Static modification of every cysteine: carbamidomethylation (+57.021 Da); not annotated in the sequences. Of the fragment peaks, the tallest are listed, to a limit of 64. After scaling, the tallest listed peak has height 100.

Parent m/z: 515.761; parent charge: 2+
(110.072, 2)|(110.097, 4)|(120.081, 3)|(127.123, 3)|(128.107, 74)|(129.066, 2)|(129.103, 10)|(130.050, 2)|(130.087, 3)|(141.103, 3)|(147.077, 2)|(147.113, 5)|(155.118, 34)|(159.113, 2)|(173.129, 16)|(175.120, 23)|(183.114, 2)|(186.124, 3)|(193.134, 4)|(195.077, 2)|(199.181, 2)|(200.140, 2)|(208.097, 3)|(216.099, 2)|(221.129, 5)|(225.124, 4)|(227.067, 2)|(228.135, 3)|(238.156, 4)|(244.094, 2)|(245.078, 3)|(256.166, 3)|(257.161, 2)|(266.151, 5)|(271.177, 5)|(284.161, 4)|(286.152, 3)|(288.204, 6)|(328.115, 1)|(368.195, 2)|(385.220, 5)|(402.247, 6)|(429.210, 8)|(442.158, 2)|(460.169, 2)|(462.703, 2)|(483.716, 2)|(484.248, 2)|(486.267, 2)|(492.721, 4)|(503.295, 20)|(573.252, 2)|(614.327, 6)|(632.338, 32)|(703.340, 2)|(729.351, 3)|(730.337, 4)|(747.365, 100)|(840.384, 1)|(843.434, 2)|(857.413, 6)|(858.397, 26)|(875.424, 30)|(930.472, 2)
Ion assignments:
ion	m/z
y(1)	175.120
y(2)	288.204
y(3)	402.247
y(4)	503.295
y(5)	632.338
y(6)	747.365
y(7)	875.424
b(2)	284.161
y(2)-NH3	271.177
y(3)-NH3	385.220
y(4)-NH3	486.267
y(5)-H2O	614.327
y(6)-H2O	729.351
y(6)-NH3	730.337
y(7)-H2O	857.413
y(7)-NH3	858.397
y(7)-H2O 2+	429.210
b(2)-H2O	266.151
a(1)	128.107
a(2)	256.166
int. NL-CO	200.140
int. TN	216.099
int. DE-H2O	227.067
int. NL	228.135
int. QD	244.094
int. DE	245.078
int. DETN	460.169
Leading candidate: (+42.01)-LQDETNLR
Assignment confidence: very high, 99%
Elemental formula: C42H71N13O17
Monoisotopic mass: 1029.5091 Da
Bond coverage: 7 of 7
Protein: Glial fibrillary acidic protein (GFAP, P14136)
Residues: 155-162
Organism: Homo sapiens
Neutral mass: 1029.507 Da
Order not fixed by the main ion series: none

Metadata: Derived from Homo sapiens. Sample conditions: clinical group: histologically normal; time: adult; material: spinal cord; extract: SDS-PAGE gel protein fractionation; method: gel fractionation, LTQ Orbitrap Elite; fraction: 14. Protease: trypsin. Dissociation method: HCD.